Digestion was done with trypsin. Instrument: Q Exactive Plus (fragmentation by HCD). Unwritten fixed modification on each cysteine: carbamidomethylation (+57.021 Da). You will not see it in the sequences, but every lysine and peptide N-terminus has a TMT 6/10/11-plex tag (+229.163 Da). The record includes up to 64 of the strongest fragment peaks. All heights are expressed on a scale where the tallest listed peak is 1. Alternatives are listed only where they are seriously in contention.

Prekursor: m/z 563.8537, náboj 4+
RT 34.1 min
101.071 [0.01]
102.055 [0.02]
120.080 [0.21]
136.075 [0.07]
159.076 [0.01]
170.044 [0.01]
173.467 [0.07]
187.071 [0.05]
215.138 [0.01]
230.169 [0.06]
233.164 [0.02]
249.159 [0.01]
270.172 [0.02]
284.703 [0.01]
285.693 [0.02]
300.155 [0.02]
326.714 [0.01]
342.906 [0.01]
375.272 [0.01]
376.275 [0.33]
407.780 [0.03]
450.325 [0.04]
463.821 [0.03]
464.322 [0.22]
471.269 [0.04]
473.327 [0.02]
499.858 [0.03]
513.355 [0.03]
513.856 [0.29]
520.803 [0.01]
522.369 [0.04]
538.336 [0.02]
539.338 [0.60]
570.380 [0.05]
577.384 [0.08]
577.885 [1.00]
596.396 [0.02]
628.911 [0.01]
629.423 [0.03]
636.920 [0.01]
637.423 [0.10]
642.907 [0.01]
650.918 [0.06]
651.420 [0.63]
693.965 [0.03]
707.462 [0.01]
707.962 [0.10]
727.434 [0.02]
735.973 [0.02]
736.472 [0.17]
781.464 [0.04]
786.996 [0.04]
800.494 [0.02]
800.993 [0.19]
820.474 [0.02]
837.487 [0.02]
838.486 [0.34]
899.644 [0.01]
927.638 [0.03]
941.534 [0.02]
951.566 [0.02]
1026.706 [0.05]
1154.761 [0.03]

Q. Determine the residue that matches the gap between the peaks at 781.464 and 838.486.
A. That is a gap of 57.022, so it matches glycine (G) (residue mass 57.021).

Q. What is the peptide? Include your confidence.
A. KGLGLVQFIGELYK
Est. probability: 99%
Next best: n/a

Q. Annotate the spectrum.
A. Imm-Q (101.071); Imm-E (102.055); Imm-F (120.080); Imm-Y (136.075); int. GE-CO (159.076); int. GE (187.071); whole tag (230.169); y2++ (270.172); int. IGE (300.155); y3++ (326.714); y1 (376.275); b4++ (407.780); b5++ (464.322); b6++ (513.856); y2 (539.338); b7++ (577.885); b8-NH3++ (642.907); b8++ (651.420); b9++ (707.962); b10++ (736.472); y4 (781.464); b11++ (800.993); y5-H2O (820.474); y5 (838.486); a5 (899.644); b5 (927.638); y6 (951.566); b6 (1026.706); b7 (1154.761)

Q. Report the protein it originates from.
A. MIF4G domain-containing protein (CTHT_0071550, G0SFP0, Chaetomium thermophilum), residues 1330 to 1343.

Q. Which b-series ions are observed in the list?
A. b4, b5, b6, b7, b8, b9, b10 and b11.

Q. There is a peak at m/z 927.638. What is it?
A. The peak at m/z 927.638 is assigned to b5, which represents the first 5 residues (KGLGL), charge 1+.